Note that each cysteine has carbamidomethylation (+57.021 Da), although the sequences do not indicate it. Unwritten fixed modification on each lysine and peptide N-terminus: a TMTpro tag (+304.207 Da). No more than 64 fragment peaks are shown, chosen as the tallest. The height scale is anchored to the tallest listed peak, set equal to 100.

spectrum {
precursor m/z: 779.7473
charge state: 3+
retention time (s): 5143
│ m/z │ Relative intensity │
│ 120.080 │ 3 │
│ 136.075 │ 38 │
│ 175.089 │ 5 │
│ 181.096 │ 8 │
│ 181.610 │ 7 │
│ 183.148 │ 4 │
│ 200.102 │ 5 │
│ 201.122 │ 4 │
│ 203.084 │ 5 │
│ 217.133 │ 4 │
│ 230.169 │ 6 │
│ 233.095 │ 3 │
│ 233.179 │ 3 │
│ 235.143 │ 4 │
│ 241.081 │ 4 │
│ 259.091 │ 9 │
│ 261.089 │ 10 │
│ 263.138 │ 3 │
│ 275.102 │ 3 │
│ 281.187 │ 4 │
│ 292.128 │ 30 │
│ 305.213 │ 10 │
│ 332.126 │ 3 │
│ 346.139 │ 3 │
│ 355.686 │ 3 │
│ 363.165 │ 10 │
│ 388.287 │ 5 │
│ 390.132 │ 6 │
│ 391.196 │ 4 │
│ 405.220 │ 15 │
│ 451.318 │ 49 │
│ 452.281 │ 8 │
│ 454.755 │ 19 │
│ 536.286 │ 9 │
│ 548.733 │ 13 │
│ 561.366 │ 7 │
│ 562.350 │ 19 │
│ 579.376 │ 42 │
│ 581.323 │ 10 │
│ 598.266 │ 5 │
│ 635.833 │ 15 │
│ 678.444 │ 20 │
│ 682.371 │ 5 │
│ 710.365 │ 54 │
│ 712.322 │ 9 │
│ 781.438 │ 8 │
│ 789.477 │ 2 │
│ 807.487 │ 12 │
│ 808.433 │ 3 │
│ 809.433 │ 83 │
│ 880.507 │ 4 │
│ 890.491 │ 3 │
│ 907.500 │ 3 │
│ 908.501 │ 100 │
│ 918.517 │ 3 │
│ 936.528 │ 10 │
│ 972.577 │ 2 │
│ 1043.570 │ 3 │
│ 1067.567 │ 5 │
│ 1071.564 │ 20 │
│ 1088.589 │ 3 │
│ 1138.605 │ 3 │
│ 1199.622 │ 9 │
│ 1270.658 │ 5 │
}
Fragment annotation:
  451.318 y1 +K
  579.376 y2 +Q
  678.444 y3 +V
  807.487 y4 +E
  936.528 y5 +E
  1067.567 y6 +M
  1138.605 y7 +A
  452.281 b1 +F
  581.323 b2 +E
  710.365 b3 +E
  809.433 b4 +V
  908.501 b5 +V
  1071.564 b6 +Y
  1199.622 b7 +Q
  1270.658 b8 +A
  561.366 y2-H2O
  562.350 y2-NH3
  789.477 y4-H2O
  918.517 y5-H2O
  890.491 b5-H2O
  682.371 a3
  781.438 a4
  880.507 a5
  1043.570 a6
  175.089 int AM-CO
  200.102 int QA
  203.084 int AM
  233.095 int ME-CO
  235.143 int VY-CO
  241.081 int EE-H2O
  259.091 int EE
  261.089 int ME
  263.138 int VY
  292.128 int YQ
  332.126 int AME
  363.165 int YQA
  390.132 int MEE
  391.196 int VYQ
  120.080 imm F
  136.075 imm Y
  305.213 intact tag
Best candidate: FEEVVYQAMEEVQK [very strong, 99%]
Precursor mass error: -0.8 ppm | Share of listed intensity explained: 81% | Taxon: Homo sapiens | Residues the ladder does not order: none

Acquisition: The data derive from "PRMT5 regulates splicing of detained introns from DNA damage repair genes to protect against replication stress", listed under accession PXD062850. Sample organism: Homo sapiens. Sample conditions: material: Merkel cell carcinoma cells. Digestion enzyme: trypsin. The fragmentation method was HCD, and the measurements were made on Orbitrap Eclipse.